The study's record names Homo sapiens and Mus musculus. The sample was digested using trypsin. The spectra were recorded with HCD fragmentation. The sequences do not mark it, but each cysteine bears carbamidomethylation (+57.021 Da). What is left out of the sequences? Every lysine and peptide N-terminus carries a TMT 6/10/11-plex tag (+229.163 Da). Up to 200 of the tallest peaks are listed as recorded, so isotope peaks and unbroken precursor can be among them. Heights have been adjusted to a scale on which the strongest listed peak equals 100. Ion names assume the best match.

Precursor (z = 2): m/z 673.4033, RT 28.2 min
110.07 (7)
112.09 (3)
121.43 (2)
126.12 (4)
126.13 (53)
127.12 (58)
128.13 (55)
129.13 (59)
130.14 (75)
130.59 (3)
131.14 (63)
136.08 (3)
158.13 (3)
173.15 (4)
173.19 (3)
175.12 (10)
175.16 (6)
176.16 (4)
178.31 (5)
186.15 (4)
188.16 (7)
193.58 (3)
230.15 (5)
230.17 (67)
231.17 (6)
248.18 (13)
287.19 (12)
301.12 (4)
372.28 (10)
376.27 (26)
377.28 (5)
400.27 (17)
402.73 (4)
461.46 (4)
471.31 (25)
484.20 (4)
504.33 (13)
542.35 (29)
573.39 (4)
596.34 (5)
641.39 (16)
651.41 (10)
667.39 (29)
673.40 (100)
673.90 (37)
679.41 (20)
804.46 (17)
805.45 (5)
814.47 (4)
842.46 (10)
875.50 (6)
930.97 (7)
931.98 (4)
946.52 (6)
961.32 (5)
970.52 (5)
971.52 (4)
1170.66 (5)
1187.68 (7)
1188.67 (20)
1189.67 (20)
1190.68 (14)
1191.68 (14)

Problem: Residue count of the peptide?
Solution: Residues: 8.

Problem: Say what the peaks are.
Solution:
376.27: y1 +K
504.33: y2 +Q
667.39: y3 +Y
804.46: y4 +H
402.73: y4++
875.50: y5 +A
946.52: y6 +A
287.19: b1 +G
400.27: b2 +L
471.31: b3 +A
542.35: b4 +A
679.41: b5 +H
842.46: b6 +Y
970.52: b7 +Q
372.28: a2
651.41: a5
814.47: a6
673.40: parent++
110.07: immonium H
136.08: immonium Y
230.17: cleaved tag
126.12: reporter ion
126.13: reporter ion
127.12: reporter ion
128.13: reporter ion
129.13: reporter ion
130.14: reporter ion
131.14: reporter ion
231.17: cleaved tag isotope
377.28: y1 isotope
673.90: parent++ isotope
805.45: y4 isotope
971.52: b7 isotope

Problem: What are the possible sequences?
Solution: GLAAHYQK
Estimated confidence: high